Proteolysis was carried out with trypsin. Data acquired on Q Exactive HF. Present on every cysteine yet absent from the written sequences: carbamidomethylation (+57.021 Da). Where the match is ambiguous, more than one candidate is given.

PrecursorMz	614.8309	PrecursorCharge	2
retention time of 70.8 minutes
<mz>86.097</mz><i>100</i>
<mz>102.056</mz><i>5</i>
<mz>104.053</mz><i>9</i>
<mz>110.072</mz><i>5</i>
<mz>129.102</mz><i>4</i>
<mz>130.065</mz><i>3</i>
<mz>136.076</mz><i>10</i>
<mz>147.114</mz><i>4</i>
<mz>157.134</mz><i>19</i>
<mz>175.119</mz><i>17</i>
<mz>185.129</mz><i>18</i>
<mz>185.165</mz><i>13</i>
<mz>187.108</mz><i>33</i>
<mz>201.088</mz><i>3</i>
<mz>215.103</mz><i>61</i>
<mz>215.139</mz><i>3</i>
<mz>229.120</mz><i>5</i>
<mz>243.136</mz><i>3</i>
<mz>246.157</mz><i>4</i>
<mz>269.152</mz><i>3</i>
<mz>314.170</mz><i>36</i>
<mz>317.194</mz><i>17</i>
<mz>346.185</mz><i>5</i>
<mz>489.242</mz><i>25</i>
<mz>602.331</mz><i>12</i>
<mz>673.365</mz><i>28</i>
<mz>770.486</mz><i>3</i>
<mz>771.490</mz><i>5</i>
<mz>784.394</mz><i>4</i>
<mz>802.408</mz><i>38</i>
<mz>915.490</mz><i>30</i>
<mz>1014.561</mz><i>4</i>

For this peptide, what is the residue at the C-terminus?
Arginine, symbol R.

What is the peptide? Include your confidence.
DVVIEALGDAAR
Assignment confidence: high

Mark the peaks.
175.119 -> y1, 246.157 -> y2, 317.194 -> y3, 489.242 -> y5, 602.331 -> y6, 673.365 -> y7, 802.408 -> y8, 915.490 -> y9, 1014.561 -> y10, 215.103 -> b2, 314.170 -> b3, 784.394 -> y8-H2O, 187.108 -> a2, 157.134 -> int AL-CO, 185.129 -> int AL, 201.088 -> int EA, 215.139 -> int IE-CO, 243.136 -> int IE, 86.097 -> imm. L/I, 102.056 -> imm. E